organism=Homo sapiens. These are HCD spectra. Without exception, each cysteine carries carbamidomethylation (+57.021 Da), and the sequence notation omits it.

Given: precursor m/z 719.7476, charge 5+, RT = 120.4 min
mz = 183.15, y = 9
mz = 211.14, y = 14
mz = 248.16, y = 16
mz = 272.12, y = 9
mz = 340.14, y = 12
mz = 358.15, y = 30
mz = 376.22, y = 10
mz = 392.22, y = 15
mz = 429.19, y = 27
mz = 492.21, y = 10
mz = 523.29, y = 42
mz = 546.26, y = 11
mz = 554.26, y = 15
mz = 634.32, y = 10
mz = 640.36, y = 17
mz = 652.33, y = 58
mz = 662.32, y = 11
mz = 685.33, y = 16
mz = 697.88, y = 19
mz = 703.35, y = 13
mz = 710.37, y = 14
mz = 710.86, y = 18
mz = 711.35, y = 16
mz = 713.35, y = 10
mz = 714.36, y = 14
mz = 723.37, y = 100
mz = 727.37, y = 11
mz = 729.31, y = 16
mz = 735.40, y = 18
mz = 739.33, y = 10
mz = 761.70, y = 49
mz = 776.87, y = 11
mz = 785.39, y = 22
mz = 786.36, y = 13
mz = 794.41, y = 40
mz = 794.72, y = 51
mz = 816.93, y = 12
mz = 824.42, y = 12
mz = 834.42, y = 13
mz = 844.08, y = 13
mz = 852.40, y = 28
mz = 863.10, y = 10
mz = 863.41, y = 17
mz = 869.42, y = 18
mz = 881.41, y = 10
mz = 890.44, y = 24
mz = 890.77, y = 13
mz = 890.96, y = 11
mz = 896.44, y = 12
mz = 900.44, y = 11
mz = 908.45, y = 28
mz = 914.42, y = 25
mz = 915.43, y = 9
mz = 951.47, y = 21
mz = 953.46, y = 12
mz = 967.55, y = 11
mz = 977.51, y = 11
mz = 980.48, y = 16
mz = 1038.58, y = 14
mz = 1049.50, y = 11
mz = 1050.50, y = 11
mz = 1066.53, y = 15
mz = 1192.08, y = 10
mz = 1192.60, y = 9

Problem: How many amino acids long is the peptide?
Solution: 34 residues in total.

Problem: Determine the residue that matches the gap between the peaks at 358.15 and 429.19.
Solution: Delta = 71.04; match: alanine (A) (residue mass 71.04).

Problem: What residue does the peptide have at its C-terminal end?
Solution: Lysine, written K.

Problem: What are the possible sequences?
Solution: GYHAGGWGKPPVDETGKPLYGDVFGTNAAEFQTK, confident

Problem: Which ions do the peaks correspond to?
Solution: {"internal PL-CO": 183.15, "internal PL": 211.14, "y2": 248.16, "b6++": 272.12, "b3-H2O": 340.14, "b3": 358.15, "y3": 376.22, "b4": 429.19, "y4": 523.29, "b11-NH3++": 546.26, "y5-H2O": 634.32, "y5": 652.33, "y13++": 714.36, "y6": 723.37, "b7": 729.31, "b22+++": 761.70, "b15++": 776.87, "y7": 794.41, "b23+++": 794.72, "b17++": 869.42, "y8-H2O": 890.44, "b26+++": 896.44, "y8": 908.45, "b9": 914.42, "y10-NH3": 1049.50, "y10-NH3 iso1": 1050.50, "y10": 1066.53}

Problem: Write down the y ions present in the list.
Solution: y2, y3, y4, y5, y6, y7, y8, y10 and y13.

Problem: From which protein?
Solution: Splicing factor 3B subunit 2 (SF3B2, Q13435), residues 664 to 697.